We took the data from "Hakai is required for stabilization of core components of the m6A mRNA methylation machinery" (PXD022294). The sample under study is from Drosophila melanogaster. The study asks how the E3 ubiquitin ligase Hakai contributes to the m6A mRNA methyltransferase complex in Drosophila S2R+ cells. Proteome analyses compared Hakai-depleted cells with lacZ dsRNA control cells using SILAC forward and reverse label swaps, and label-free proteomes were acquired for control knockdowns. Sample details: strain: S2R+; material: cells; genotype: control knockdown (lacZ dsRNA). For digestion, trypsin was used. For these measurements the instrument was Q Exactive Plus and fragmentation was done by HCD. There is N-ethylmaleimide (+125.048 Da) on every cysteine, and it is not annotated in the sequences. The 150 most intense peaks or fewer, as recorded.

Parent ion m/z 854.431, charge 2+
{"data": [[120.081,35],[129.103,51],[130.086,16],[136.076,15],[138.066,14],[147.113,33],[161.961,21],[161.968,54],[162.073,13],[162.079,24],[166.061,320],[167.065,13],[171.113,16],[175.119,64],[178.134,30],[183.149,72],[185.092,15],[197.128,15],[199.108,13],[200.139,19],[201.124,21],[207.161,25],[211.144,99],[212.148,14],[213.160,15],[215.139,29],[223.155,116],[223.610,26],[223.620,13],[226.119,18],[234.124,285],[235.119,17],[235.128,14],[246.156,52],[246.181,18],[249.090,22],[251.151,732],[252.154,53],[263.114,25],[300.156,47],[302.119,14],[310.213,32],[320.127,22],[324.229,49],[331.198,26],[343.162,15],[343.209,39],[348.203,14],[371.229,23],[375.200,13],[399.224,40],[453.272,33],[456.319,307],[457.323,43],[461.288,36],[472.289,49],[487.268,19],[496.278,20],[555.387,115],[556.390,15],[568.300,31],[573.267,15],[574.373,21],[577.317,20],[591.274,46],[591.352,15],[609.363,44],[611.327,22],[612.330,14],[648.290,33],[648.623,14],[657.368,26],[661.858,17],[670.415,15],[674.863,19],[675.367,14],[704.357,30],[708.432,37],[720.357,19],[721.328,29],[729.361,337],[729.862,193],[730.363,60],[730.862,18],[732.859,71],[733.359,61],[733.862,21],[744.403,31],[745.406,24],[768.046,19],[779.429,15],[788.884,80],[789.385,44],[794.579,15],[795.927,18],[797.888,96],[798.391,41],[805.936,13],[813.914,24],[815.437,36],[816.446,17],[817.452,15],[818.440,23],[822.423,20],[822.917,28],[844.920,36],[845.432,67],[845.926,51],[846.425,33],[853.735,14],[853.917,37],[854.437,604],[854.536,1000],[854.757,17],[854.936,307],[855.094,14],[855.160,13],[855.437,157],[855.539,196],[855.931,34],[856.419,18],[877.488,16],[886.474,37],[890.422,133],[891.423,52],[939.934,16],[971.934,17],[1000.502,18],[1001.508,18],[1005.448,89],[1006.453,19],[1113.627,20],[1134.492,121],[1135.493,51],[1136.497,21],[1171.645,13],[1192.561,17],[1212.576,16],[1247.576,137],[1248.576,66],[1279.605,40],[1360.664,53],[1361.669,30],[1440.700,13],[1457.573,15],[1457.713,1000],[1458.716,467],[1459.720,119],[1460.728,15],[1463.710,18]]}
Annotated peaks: 175.119 y1, 246.156 y2, 375.200 y3, 591.274 y5, 704.357 y6, 890.422 y8, 1005.448 y9, 1134.492 y10, 1247.576 y11, 1360.664 y12, 1457.713 y13, 729.361 y13^2+, 797.888 y14^2+, 251.151 b2, 348.203 b3, 461.288 b4, 574.373 b5, 818.440 b7, 573.267 y5-18, 720.357 y13-18^2+, 788.884 y14-18^2+, 223.155 a2, 845.432 p-18^2+, 854.437 p^2+, 183.149 internal-PL-28, 201.124 internal-LS, 211.144 internal-PL, 235.119 internal-HP, 300.156 internal-GEL, 324.229 internal-PLL, 453.272 internal-PLLE, 568.300 internal-PLLED, 212.148 internal-PL isotope, 252.154 b2 isotope, 729.862 y13^2+ isotope, 730.363 y13^2+ 2nd isotope, 730.862 y13^2+ 3rd isotope, 789.385 y14-18^2+ isotope, 798.391 y14^2+ isotope, 845.926 p-18^2+ isotope, 846.425 p-18^2+ 2nd isotope, 854.936 p^2+ isotope, 855.437 p^2+ 2nd isotope, 855.931 p^2+ 3rd isotope, 891.423 y8 isotope, 1006.453 y9 isotope, 1135.493 y10 isotope, 1136.497 y10 2nd isotope, 1248.576 y11 isotope, 1361.669 y12 isotope, 1458.716 y13 isotope, 1459.720 y13 2nd isotope, 1460.728 y13 3rd isotope
Top hit: IHPLLEDGELSEEAR [high]
PTMs: none; Formula: C73H118N20O27; Backbone bonds with an ion: 12 of 14; Measured neutral mass: 1706.847 Da; Stretches of unproven order: G8-E9, S11-E12